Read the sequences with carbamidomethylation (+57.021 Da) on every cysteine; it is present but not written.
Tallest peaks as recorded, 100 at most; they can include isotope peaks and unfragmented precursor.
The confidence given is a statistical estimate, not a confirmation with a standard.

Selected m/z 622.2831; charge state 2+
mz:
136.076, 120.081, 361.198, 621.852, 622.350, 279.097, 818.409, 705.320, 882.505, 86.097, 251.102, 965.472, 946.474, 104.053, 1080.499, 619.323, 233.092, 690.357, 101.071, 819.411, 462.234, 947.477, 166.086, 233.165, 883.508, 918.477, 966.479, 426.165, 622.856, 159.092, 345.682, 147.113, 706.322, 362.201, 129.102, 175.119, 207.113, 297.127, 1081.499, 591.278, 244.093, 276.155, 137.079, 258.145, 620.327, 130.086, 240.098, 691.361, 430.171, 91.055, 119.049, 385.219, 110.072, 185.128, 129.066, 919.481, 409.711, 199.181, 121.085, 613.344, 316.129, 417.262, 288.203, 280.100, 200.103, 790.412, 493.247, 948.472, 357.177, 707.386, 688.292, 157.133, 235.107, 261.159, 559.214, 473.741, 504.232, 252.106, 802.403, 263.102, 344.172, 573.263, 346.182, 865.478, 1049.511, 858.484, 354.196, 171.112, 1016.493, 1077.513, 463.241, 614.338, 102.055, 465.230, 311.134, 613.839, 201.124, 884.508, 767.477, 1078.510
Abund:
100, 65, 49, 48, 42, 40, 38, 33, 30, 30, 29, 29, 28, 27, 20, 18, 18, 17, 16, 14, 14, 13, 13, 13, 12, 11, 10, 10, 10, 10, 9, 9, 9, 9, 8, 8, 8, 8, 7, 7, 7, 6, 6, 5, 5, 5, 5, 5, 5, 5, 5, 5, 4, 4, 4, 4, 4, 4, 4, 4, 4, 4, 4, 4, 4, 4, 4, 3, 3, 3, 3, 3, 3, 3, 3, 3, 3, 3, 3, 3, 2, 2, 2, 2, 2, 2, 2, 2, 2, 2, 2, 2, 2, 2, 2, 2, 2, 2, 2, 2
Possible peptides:
  YDFINEWEK - 99%
Mods: none
Elemental formula: C59H78N12O18
Calculated mass: 1242.5557 Da
Precursor mass error: -3.3 ppm
Bonds covered: 8 of 8
Peak identities: Imm-Y at 136.076; Imm-F at 120.081; b2 at 279.097; y6 at 818.409; y5 at 705.320; Imm-L/I at 86.097; a2 at 251.102; y7 at 965.472; y8 at 1080.499; y6 iso1 at 819.411; y3 at 462.234; internal FI-CO at 233.165; y7 iso1 at 966.479; b3 at 426.165; Imm-W at 159.092; y1 at 147.113; y5 iso1 at 706.322; y1-H2O at 129.102; y8 iso1 at 1081.499; y4 at 591.278; internal NE at 244.093; y2 at 276.155; Imm-Y iso1 at 137.079; y2-H2O at 258.145; y1-NH3 at 130.086; internal NEW at 430.171; Imm-F iso1 at 121.085; internal EW at 316.129; b2 iso1 at 280.100; internal INE at 357.177; y5-NH3 at 688.292; internal DF-CO at 235.107; internal FI at 261.159; internal NEWE at 559.214; a2 iso1 at 252.106; internal DF at 263.102; y4-H2O at 573.263; y3 iso1 at 463.241; Imm-E at 102.055
Another precursor seems to contribute: RLDVVALDWR, charge 2, m/z 621.85; its peaks: y1 at 175.119; y2 at 361.198; b3 at 385.219; b7 at 767.477; y7 at 858.484; b8 at 882.505

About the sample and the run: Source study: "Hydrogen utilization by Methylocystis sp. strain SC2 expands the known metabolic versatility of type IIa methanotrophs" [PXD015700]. The sample material stems from Methylocystis hydrogenophila. Experimental condition: strain: SC2; material: cells. Digestion protease: trypsin. Instrument of acquisition: Q Exactive.